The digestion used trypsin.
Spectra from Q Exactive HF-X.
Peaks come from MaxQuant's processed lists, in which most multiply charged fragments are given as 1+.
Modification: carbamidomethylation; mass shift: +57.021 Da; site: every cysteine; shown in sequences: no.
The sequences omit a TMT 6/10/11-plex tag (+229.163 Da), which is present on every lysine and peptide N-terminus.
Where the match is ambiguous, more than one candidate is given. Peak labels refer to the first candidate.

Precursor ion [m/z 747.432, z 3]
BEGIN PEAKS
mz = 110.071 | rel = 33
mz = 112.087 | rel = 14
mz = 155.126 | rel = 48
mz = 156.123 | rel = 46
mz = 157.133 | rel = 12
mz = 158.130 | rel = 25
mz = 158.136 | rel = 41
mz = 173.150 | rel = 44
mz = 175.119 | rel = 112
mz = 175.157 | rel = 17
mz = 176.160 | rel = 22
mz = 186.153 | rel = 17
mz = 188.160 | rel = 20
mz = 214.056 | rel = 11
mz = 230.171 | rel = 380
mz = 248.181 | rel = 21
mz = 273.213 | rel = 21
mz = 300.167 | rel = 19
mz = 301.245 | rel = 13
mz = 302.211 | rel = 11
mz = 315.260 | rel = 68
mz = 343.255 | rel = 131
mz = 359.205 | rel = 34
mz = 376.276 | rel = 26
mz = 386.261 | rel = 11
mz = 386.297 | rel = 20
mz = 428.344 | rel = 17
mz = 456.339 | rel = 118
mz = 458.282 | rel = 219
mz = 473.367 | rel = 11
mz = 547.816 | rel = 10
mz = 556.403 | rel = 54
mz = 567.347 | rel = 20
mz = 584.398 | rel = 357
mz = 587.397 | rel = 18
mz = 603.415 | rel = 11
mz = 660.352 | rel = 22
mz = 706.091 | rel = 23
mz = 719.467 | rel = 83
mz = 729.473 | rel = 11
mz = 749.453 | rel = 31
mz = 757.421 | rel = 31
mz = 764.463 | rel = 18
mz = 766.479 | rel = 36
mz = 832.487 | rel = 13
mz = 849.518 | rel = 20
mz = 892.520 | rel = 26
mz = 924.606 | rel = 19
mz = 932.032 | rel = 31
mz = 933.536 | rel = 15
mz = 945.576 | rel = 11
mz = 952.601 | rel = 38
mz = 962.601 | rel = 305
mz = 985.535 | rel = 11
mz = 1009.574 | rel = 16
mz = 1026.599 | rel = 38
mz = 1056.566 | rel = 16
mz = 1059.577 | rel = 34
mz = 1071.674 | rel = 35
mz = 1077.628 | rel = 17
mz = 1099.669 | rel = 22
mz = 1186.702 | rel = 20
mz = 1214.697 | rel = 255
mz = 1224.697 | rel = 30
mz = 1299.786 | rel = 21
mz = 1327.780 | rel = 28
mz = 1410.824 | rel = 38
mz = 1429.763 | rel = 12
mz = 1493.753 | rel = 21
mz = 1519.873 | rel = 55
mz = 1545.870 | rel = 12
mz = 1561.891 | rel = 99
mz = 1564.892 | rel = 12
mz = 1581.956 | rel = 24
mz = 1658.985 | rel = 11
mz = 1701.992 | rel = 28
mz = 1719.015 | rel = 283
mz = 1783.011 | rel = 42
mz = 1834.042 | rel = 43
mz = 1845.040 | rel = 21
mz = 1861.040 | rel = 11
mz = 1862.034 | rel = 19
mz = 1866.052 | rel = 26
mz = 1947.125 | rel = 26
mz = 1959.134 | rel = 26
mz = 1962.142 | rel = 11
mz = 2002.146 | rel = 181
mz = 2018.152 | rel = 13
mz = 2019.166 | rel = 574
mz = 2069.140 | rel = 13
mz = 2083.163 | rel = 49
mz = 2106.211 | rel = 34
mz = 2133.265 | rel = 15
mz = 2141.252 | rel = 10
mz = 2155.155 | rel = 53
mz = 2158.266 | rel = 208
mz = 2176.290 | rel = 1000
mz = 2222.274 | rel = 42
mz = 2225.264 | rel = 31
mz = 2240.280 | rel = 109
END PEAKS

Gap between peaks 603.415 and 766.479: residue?
The observed gap, 163.064, agrees with the residue mass of tyrosine (Y), 163.063.

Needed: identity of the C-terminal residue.
Arginine [R].

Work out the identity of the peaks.
230.171	cleaved tag
962.601	y6-CH4SO
1719.015	y10-CH4SO
1214.697	b6
458.282	b2
343.255	b1
175.119	y1
2240.280	prec
315.260	a1
1834.042	y11-CH4SO
1783.011	y10
1410.824	b8-CH4SO
1026.599	y6
952.601	b4
766.479	y4
1071.674	a5
110.071	imm(H)
749.453	y4-NH3
1224.697	y8-CH4SO
1327.780	b7
1581.956	y9-CH4SO
1099.669	b5
1299.786	a7
849.518	y5-CH4SO
1186.702	a6
567.347	a3
924.606	a4
1077.628	y7-CH4SO
1009.574	y6-NH3
112.087	imm(R-NH3)
603.415	y3
302.211	y3²⁺

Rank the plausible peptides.
LDHKFDLM(+15.99)YAKR 99%